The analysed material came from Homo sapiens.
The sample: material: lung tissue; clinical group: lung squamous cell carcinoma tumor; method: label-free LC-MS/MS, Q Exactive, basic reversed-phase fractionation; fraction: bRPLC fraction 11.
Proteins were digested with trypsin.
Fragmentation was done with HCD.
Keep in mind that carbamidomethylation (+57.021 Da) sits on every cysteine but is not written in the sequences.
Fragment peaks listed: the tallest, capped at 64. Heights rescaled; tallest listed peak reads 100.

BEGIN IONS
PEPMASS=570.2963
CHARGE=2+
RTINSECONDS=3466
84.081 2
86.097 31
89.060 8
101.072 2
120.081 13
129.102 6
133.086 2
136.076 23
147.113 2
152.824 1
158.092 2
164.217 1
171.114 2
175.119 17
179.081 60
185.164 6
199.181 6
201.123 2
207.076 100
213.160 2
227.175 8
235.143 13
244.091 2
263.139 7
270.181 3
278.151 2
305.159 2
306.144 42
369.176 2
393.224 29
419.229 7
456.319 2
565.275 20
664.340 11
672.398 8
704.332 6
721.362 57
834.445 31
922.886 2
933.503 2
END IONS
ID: [+43.0058]-YVIGVGDAFR (confidence 0.99)
Elemental formula: C52H78N14O15
Calculated monoisotopic mass: 1138.5771 Da
Error: +0.8 ppm
Precursor neutral mass: 1138.578 Da
Order not fixed by the main ion series: G6-D7, A8-F9
Assignments: 175.119 = y1 +R | 393.224 = y3 +AF | 565.275 = y5 +GD | 664.340 = y6 +V | 721.362 = y7 +G | 834.445 = y8 +I | 207.076 = b1 +[+43.0058]-Y | 306.144 = b2 +V | 419.229 = b3 +I | 158.092 = y1-NH3 | 305.159 = y2-NH3 | 704.332 = y7-NH3 | 179.081 = a1 | 278.151 = a2 | 171.114 = IG internal | 185.164 = VI-CO internal | 213.160 = VI internal | 244.091 = GDA internal | 270.181 = VIG internal | 86.097 = imm(L/I) | 120.081 = imm(F) | 136.076 = imm(Y)